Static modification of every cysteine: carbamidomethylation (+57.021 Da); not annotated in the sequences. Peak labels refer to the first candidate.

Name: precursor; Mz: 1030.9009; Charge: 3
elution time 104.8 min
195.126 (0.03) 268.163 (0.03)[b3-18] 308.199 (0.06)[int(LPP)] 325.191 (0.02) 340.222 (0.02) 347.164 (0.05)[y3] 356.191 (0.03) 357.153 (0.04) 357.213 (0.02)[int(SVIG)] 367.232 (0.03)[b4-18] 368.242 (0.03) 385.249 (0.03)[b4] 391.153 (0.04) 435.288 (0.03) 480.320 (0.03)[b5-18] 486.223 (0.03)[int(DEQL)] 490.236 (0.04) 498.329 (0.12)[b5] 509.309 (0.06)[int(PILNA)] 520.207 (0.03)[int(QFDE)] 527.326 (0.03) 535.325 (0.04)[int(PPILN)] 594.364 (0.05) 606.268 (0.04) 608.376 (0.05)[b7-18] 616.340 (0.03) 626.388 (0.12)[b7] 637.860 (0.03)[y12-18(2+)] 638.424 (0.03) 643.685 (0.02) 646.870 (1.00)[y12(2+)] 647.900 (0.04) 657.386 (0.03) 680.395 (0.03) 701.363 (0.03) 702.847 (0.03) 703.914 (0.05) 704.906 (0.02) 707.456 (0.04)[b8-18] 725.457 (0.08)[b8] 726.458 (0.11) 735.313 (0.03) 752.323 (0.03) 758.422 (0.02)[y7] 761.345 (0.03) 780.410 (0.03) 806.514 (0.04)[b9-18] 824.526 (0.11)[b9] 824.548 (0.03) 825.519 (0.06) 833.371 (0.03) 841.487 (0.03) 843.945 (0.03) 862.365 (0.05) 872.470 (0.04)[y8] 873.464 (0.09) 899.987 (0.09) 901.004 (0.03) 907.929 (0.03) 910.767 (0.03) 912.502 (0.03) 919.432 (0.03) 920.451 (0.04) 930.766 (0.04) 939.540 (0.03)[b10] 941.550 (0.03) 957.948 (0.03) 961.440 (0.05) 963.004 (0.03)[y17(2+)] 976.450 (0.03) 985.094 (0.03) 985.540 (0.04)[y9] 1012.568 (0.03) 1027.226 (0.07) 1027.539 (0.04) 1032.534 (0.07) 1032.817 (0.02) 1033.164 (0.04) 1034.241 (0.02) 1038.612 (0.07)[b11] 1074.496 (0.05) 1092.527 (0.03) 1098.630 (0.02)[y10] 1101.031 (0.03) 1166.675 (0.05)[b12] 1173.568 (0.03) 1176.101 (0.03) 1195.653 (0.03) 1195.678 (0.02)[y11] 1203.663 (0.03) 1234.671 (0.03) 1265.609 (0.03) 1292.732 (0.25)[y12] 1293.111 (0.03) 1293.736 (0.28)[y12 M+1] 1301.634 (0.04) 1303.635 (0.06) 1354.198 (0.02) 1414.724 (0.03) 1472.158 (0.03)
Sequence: VVSVIGAVVDVQFDEQLPPILNALQVDGR
How sure: secure
Mods: none | Formula: C139H228N36O43 | Bond coverage: 15 of 28 | Residues the ladder does not order: V1-V4, G6-A7, F13-L17, A23-V26, D27-R29

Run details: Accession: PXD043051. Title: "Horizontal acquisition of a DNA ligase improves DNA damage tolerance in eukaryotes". Origin (species): Adineta vaga. Conditions of this sample: material: whole animal soluble protein extract. Peptides were produced with trypsin as the protease. The instrument was timsTOF Pro.